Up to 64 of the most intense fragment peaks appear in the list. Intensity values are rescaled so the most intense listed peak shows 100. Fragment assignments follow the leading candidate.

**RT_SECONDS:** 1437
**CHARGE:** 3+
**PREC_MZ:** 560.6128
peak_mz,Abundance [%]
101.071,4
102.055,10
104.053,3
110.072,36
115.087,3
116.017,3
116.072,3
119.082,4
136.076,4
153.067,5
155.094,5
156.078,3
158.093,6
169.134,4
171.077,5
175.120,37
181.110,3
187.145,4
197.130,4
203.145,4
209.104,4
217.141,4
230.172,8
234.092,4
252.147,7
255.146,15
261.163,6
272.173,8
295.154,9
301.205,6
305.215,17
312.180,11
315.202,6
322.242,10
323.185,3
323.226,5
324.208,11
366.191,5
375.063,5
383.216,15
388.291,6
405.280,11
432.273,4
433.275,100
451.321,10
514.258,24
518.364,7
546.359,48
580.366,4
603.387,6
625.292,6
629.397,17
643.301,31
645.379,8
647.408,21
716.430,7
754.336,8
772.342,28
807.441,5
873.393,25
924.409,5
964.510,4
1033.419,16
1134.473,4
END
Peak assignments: 175.120 = y_1 +R; 312.180 = y_2 +H; 383.216 = y_3 +A; 514.258 = y_4 +M; 643.301 = y_5 +E; 772.342 = y_6 +E; 873.393 = y_7 +T; 1033.419 = y_8 +C[+57.0215]; 1134.473 = y_9 +T; 433.275 = b_1 +[+304.2071]-Q; 546.359 = b_2 +L; 647.408 = b_3 +T; 807.441 = b_4 +C[+57.0215]; 158.093 = y_1-NH3; 295.154 = y_2-NH3; 366.191 = y_3-NH3; 625.292 = y_5-H2O; 754.336 = y_6-H2O; 629.397 = b_3-H2O; 405.280 = a_1; 518.364 = a_2; 181.110 = internal AH-CO; 209.104 = internal AH; 101.071 = Q immonium; 102.055 = E immonium; 104.053 = M immonium; 110.072 = H immonium; 305.215 = whole tag
Possible peptides:
#1 [+304.2071]-QLTC[+57.0215]TEEMAHR | high, 99%
Modified residues: a TMTpro tag on the N-terminus and carbamidomethylation on C4 | Molecular formula: C62[13C]7H115N19[15N]2O23S2 | Precursor error: +4.4 ppm | Bond coverage: 10 of 10 | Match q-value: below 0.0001 | From protein: Na(+)/H(+) exchange regulatory cofactor NHE-RF2 (Nherf2, Q9JHL1) | Location: 100-110 | Taxon: Mus musculus

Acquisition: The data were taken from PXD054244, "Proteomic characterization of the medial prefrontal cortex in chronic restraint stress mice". Taxonomy: Mus musculus. The proteins underwent trypsin digestion. The instrument used was Orbitrap Fusion Lumos.